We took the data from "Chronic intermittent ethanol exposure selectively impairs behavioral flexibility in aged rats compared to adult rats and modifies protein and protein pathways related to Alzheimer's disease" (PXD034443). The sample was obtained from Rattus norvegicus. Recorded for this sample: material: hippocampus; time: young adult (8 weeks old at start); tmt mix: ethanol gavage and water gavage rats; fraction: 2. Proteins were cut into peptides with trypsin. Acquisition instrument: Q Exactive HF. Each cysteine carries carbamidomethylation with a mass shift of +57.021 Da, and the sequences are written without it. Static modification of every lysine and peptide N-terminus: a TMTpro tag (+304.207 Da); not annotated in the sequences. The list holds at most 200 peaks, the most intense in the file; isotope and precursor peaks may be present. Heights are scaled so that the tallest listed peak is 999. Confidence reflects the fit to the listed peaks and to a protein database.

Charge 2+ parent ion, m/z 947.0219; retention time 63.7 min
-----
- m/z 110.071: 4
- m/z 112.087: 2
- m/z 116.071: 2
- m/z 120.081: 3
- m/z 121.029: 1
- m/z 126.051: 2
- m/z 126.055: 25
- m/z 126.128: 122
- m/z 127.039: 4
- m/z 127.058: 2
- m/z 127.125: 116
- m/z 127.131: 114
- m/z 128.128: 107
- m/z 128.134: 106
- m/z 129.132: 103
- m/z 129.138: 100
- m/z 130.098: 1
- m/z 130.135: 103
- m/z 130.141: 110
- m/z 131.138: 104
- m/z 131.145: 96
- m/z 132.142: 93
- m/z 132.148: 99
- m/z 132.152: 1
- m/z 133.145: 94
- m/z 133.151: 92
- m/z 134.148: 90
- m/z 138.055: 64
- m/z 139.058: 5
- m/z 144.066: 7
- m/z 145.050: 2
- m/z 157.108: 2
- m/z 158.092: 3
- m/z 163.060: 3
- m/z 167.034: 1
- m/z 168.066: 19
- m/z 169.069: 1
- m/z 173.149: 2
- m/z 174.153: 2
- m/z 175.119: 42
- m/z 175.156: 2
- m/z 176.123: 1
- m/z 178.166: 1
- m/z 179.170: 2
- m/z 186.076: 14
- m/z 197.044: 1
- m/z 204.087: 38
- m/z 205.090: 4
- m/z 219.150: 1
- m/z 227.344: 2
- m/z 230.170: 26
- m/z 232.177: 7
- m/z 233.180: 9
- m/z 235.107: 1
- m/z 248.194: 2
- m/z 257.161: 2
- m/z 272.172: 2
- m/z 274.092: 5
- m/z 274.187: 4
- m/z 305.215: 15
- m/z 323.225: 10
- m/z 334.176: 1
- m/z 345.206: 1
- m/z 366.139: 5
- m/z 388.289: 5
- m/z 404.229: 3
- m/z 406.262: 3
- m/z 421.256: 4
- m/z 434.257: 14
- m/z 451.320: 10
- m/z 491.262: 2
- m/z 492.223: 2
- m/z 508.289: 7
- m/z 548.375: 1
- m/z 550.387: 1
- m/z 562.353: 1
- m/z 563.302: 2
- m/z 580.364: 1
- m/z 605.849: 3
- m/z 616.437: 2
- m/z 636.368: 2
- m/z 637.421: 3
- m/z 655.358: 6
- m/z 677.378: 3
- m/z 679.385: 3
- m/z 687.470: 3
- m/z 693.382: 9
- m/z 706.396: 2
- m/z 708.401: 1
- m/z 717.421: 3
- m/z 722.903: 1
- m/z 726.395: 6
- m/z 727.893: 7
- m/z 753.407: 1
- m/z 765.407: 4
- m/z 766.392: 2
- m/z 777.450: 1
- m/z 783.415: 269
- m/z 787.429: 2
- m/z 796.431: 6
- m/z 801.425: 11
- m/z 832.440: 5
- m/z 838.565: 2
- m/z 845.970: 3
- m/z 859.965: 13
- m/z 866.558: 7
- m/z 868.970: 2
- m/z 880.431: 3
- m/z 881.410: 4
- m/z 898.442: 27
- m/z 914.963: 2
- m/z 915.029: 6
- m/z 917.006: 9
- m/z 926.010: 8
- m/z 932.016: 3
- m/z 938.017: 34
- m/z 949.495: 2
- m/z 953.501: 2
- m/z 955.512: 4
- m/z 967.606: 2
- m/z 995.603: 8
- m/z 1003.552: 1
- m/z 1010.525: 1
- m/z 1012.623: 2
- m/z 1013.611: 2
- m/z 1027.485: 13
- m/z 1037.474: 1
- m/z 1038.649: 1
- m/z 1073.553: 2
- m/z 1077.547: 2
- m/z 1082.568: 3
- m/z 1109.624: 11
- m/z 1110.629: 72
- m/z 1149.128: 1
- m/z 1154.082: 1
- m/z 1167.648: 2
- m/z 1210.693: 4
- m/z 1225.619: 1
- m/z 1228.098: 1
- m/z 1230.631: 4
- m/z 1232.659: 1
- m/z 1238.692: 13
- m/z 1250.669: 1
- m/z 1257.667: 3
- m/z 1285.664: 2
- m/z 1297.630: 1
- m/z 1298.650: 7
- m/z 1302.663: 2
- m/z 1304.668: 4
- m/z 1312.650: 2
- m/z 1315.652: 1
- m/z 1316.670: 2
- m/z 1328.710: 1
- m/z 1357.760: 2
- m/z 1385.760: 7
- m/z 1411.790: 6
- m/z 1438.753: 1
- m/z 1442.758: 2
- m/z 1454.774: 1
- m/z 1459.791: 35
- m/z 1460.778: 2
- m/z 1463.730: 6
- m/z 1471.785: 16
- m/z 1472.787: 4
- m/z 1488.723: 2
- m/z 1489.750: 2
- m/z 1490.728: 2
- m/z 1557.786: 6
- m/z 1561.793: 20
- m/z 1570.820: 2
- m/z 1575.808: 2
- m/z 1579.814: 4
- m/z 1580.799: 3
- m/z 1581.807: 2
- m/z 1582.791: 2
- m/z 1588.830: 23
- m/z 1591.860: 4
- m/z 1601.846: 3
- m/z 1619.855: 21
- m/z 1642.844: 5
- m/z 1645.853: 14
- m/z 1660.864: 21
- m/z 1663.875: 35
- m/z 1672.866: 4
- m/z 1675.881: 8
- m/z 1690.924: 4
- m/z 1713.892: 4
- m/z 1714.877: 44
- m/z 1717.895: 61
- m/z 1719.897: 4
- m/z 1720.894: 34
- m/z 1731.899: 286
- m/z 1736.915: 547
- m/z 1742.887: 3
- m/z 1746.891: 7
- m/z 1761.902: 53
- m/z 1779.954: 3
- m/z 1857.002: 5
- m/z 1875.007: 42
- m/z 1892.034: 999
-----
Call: EKEDGAFSFVR, confident, 99%
Modified residues: only the fixed ones; Chemical formula: C73[13C]14H135N17[15N]4O25; Calculated mass: 1892.0289 Da; Precursor mass error: +0.2 ppm; Share of listed intensity explained: 46%; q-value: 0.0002; From protein: Sorting nexin-17 (Snx17, Q6AYS6); Residues: 167-177; Organism: Rattus norvegicus; Measured neutral mass: 1892.029 Da; Stretches of unproven order: none
Peaks accounted for: 175.12 (y1); 274.19 (y2); 421.26 (y3); 508.29 (y4); 655.36 (y5); 726.40 (y6); 783.42 (y7); 898.44 (y8); 1027.49 (y9); 1459.79 (y10); 434.26 (b1); 866.56 (b2); 995.60 (b3); 1110.63 (b4); 1167.65 (b5); 1238.69 (b6); 1385.76 (b7); 693.38 (b7++); 1619.86 (b9); 859.97 (b10++); 157.11 (y1-H2O); 158.09 (y1-NH3); 257.16 (y2-NH3); 404.23 (y3-NH3); 491.26 (y4-NH3); 765.41 (y7-H2O); 766.39 (y7-NH3); 880.43 (y8-H2O); 881.41 (y8-NH3); 1442.76 (y10-NH3); 1454.77 (b8-H2O); 727.89 (b8-H2O++); 1601.85 (b9-H2O); 801.43 (b9-H2O++); 406.26 (a1); 838.57 (a2); 967.61 (a3); 1210.69 (a6); 1357.76 (a7); 1591.86 (a9); 938.02 (prec-H2O++); 112.09 (Imm-R-NH3); 120.08 (Imm-F); 305.22 (cleaved tag); 126.13 (reporter); 127.13 (reporter); 127.13 (reporter); 128.13 (reporter); 128.13 (reporter); 129.13 (reporter); 129.14 (reporter); 130.14 (reporter); 130.14 (reporter); 131.14 (reporter); 131.15 (reporter); 132.14 (reporter); 132.15 (reporter); 132.15 (reporter); 133.15 (reporter); 133.15 (reporter); 134.15 (reporter); 176.12 (y1 M+1)